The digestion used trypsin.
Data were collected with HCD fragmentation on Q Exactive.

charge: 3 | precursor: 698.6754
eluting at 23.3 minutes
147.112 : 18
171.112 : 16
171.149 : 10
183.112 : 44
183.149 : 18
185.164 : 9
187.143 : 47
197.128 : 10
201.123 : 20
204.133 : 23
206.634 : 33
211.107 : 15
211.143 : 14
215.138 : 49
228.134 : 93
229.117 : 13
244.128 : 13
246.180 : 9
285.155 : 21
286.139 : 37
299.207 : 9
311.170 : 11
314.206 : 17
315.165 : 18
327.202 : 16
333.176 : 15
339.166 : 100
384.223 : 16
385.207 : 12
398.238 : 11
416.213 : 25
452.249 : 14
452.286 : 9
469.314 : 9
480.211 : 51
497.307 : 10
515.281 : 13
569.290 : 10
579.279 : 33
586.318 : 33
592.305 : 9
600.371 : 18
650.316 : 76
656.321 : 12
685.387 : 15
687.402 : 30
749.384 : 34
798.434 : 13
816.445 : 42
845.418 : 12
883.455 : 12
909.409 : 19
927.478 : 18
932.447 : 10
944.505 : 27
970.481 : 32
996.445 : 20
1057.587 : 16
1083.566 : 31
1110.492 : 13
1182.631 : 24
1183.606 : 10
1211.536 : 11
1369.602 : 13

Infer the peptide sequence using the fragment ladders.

At charge 3+, a precursor m/z of 698.6754 gives a neutral mass of 2093.004 Da.

For the y series, read from the C-terminus and start from water plus a proton (19.018):
y1 147.112: +128.094 = K
y2 204.133: +57.021 = G
y3 333.176: +129.043 = E
y4 480.211: +147.035 = M(+15.99)
y5 579.279: +99.068 = V
y6 650.316: +71.037 = A
y7 749.384: +99.068 = V
y8 909.409: +160.025 = C(+57.02)
y9 996.445: +87.036 = S
y10 1110.492: +114.047 = N
y11 1211.536: +101.044 = T
y13 1369.602: +158.066 = maybe A + S, or G + T; order not shown
Final y -> MH+: 724.41 = an unread stretch

Start at 1.007 (a proton) and follow the b series from the N-terminus:
b ion 228.134: +227.127 = maybe A + R, or L/I + N, or Q + V; order not shown
b ion 327.202: +99.068 = V
b ion 384.223: +57.021 = G
b ion 497.307: +113.084 = L/I

From b 497.307, y 1369.602 and the neutral mass: 228.11 = maybe D + L/I, or E + V, or M + P; order not shown

These singly charged ions give only part of the sequence: [227.127]VGL[228.11][158.066]TNSC(cam)VAVM(ox)EGK. Mass does not tell L from I, so L stands for either.

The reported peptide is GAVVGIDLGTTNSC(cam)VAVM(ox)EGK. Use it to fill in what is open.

GAV accounts for the 227.127 gap (calc. 227.127).
DL accounts for the 228.11 gap (calc. 228.111).
GT accounts for the 158.066 gap (calc. 158.069).
The peptide's calculated mass is 2093.013 Da.

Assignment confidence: high
Labelled peaks: b3 = 228.13; y6 = 650.32; y4 = 480.21; internal-GID = 286.14; y7 = 749.38; y5 = 579.28; y6-CH4SO = 586.32; y4-CH4SO = 416.21; y2 = 204.13; y9 = 996.45; y8 = 909.41; y3-H2O = 315.17; y1 = 147.11; b4 = 327.20; b5 = 384.22; y3 = 333.18; y7-CH4SO = 685.39; y5-CH4SO = 515.28; y13 = 1369.60; y10 = 1110.49; internal-VGID = 385.21; y8-CH4SO = 845.42; y11 = 1211.54; b6 = 497.31; y9-CH4SO = 932.45; a4 = 299.21; a6 = 469.31